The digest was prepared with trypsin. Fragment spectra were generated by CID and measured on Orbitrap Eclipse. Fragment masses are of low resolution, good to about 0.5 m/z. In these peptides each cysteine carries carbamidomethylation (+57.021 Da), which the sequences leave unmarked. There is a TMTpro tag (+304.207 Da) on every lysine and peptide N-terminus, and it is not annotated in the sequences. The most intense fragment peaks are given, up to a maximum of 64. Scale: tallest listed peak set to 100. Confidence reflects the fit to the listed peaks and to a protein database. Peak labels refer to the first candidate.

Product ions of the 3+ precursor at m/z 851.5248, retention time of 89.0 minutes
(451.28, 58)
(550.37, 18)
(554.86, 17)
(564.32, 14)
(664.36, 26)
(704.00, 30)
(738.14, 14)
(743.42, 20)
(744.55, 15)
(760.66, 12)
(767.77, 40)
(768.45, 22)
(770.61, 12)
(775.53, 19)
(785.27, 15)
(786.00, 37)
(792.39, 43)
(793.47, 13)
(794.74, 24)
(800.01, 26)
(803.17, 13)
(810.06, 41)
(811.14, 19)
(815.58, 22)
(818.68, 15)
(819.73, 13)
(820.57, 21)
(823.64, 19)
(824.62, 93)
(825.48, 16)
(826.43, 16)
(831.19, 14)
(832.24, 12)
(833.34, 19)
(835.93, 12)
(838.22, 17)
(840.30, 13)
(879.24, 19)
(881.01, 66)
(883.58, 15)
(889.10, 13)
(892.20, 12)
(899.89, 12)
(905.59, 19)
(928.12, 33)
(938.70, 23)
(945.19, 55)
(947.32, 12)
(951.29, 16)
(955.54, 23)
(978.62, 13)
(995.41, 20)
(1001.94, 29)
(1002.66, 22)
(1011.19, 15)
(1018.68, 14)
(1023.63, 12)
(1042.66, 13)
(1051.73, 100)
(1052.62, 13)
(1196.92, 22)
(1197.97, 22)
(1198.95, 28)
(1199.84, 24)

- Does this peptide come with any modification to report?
  No, nothing to report.

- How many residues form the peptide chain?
  14 amino acid residues.

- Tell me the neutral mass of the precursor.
  2551.553 Da, from (m/z − 1.00728) × 3.

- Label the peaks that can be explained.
  451.28 y1; 550.37 y2; 664.36 y3; 792.39 y4; 905.59 y5; 1018.68 y6; 554.86 b4++; 704.00 b7++; 767.77 b8++; 824.62 b9++; 881.01 b10++; 945.19 b11++; 1001.94 b12++; 1051.73 b13++; 793.47 y4 13C

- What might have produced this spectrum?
  KELEGLQQLLQNVK
Posterior probability: 99%
Also possible: none close